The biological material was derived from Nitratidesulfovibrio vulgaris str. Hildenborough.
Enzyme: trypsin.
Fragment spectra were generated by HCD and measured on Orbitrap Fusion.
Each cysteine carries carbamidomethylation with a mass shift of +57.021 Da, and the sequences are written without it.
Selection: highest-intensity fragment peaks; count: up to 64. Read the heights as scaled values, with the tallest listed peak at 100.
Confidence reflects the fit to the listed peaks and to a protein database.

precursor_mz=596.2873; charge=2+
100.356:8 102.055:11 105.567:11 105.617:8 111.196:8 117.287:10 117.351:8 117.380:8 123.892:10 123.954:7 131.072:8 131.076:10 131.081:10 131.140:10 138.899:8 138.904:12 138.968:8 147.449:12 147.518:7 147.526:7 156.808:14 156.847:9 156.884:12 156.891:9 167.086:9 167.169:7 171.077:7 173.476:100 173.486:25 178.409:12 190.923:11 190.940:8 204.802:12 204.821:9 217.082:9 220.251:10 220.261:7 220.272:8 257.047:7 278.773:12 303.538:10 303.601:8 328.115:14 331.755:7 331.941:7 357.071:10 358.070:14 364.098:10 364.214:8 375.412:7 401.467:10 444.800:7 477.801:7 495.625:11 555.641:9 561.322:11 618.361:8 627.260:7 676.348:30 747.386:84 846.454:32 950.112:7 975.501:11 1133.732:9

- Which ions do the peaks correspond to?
  561.32 [y4]; 676.35 [y5 +D]; 747.39 [y6 +A]; 846.45 [y7 +V]; 975.50 [y8 +E]; 217.08 [b2 +ES]; 328.12 [b3-H2O]; 102.06 [a1]

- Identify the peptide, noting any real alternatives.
  ESEVADICLR (very strong)

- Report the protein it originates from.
  HD domain protein (DVU_2515, Q728T7), residues 102 to 111.

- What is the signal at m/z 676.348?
  That's y5 at m/z 676.348, in other words the last 5 residues (DICLR), charge 1+.

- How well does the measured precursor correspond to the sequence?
  The m/z should be 596.2873 in theory, so the error is -0.1 ppm.